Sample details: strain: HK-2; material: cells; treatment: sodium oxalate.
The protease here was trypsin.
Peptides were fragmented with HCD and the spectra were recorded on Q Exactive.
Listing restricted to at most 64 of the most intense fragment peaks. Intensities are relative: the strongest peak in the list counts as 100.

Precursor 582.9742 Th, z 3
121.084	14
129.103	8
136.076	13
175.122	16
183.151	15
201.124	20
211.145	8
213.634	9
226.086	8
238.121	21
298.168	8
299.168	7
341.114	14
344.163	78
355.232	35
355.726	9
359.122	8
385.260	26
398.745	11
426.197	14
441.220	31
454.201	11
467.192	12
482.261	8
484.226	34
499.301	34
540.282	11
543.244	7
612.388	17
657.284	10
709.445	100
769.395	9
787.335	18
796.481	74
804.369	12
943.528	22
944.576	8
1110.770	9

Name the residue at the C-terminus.
Arginine, i.e. R.

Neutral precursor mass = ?
With 1.00728 as the proton mass, (m/z − 1.00728) × 3 = 1745.901 Da.

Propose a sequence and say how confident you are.
1) ENDIANFFSPLNPIR [99%]

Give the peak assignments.
y(1) at 175.122, y(3) at 385.260, y(4) at 499.301, y(5) at 612.388, y(6) at 709.445, y(7) at 796.481, y(7) 2+ at 398.745, y(8) at 943.528, b(3) at 359.122, b(5) at 543.244, b(6) at 657.284, b(7) at 804.369, b(2)-H2O at 226.086, b(3)-H2O at 341.114, b(4)-H2O at 454.201, b(7)-NH3 at 787.335, internal PL-CO at 183.151, internal PL at 211.145

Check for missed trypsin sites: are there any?
No site was missed.

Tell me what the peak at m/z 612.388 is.
At m/z 612.388: y(5), corresponding to the last 5 residues (LNPIR), charge 1+.